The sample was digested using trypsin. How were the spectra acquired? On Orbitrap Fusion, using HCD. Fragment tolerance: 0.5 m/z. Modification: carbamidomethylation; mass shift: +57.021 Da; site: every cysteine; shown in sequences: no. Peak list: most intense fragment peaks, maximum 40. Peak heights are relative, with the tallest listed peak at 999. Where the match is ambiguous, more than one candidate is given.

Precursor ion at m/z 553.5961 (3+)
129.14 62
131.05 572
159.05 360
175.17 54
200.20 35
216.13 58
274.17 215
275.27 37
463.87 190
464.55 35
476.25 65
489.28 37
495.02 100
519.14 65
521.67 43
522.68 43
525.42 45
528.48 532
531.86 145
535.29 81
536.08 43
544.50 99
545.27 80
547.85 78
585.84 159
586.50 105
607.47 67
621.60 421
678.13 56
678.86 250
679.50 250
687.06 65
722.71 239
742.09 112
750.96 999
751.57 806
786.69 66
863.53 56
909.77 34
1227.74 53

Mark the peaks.
- 750.96: y_14++
- 131.05: a_2
- 528.48: y_9++
- 621.60: y_11++
- 159.05: b_2
- 678.86: y_12++
- 722.71: y_13++
- 274.17: y_2
- 463.87: y_8++
- 585.84: y_10++
- 495.02: y_14-H2O+++
- 547.85: p-H2O+++
- 786.69: y_15++
- 216.13: b_3
- 175.17: y_1
- 489.28: b_6

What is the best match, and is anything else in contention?
1. SAGSDADEPQRAAEVR: 0.99

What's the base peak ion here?
Peak at m/z 750.96, assigned y_14++: the last 14 residues (GSDADEPQRAAEVR), charge 2+.

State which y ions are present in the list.
y1, y2, y8, y9, y10, y11, y12, y13, y14 and y15.